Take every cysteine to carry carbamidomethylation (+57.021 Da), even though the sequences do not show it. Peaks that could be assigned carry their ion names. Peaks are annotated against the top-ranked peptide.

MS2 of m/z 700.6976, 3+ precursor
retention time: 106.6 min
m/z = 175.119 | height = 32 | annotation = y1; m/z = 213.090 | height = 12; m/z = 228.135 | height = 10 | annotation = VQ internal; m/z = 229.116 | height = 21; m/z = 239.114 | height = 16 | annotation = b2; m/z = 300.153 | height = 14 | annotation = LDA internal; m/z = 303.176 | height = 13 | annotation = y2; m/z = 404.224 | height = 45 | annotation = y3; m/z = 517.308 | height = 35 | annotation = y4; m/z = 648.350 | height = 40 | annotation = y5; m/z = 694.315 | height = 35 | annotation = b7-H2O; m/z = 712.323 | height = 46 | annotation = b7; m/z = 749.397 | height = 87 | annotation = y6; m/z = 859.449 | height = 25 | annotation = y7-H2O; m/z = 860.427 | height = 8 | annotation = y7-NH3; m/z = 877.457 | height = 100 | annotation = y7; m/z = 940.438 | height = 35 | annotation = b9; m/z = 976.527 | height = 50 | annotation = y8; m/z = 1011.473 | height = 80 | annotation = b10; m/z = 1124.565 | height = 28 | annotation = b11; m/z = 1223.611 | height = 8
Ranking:
- THASESVLDALVQTMITQR (0.99)
PTMs: none | Calculated monoisotopic mass: 2099.0681 Da | Mass error: +1.4 ppm | Share of listed intensity explained: 94% | Cleavages seen: 12 of 18 | Neutral mass: 2099.071 Da | Residues the ladder does not order: T1-H2, A3-V7, L8-D9

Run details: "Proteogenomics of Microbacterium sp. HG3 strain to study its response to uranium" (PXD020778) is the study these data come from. The sample material stems from Microbacterium sp. Sample conditions: strain: HG3. Digest: trypsin. Note that the instrument was Q Exactive HF.